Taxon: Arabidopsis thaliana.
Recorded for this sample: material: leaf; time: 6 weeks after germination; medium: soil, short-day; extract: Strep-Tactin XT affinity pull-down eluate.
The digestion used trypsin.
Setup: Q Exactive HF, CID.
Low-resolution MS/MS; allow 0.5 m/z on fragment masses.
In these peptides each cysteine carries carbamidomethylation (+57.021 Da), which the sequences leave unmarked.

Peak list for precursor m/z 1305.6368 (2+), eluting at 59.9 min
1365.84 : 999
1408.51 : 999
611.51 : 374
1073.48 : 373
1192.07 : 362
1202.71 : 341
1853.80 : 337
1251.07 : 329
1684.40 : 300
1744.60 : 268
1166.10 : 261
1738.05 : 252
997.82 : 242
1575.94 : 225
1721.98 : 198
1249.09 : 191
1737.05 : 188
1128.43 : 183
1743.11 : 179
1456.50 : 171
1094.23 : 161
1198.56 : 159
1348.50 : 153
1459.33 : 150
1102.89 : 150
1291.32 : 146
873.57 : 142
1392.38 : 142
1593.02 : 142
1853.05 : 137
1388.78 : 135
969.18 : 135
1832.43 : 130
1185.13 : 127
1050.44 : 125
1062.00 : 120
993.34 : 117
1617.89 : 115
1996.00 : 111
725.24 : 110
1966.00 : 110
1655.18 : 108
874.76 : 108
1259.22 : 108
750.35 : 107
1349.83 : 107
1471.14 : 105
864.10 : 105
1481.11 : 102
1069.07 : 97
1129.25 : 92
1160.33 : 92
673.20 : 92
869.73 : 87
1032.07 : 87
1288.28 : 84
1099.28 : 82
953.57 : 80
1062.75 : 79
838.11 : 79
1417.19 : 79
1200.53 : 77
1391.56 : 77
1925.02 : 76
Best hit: LMTAAQAAMEQVYEAEYVSLHVR
Confidence: almost certain, 99%
Calculated mass: 2609.2618 Da
Precursor mass error: -1.1 ppm
Cleavages seen: 8 of 22
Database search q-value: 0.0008
Peak assignments:
| m/z | ion |
|---|---|
| 611.51 | y5 |
| 873.57 | y7 |
| 953.57 | y16-H2O^2 |
| 1073.48 | y9 |
| 1202.71 | y10 |
| 1365.84 | y11 |
| 1391.56 | b13-NH3 |
| 1408.51 | b13 |
| 1575.94 | y13-NH3 |
| 1593.02 | y13 |
| 1721.98 | y14 |
| 1738.05 | b16 |
| 1853.05 | y15 |